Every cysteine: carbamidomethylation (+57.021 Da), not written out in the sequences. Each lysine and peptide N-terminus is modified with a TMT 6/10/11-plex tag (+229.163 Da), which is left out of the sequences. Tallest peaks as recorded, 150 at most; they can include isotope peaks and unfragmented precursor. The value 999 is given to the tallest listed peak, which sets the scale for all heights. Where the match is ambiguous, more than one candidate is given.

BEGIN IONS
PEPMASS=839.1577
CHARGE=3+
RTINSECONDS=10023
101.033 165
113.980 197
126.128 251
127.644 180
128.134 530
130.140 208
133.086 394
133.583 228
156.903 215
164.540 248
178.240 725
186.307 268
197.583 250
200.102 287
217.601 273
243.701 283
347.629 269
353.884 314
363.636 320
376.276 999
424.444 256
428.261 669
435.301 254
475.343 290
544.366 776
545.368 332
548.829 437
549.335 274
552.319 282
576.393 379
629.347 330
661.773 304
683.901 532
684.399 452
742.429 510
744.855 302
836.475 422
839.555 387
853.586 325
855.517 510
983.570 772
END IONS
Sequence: AQEALLQLAQALSLMETVK - 90%
Molecular formula: C106[13C]8H197N25[15N]2O33S | Precursor mass error: +0.6 ppm | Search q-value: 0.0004
Fragment matches:
126.13 reporter
128.13 reporter
130.14 reporter
376.28 y1
475.34 y2
576.39 y3
629.35 b4
742.43 b5
836.48 y5
855.52 b6
983.57 b7

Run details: Biological source: Felis catus. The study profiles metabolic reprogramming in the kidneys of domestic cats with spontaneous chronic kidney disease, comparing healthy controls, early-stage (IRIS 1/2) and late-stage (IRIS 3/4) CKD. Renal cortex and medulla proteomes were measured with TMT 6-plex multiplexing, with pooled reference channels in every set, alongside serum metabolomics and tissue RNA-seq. Recorded for this sample: material: kidney medulla. Enzyme: trypsin. What were the spectra measured on? Orbitrap Fusion Lumos.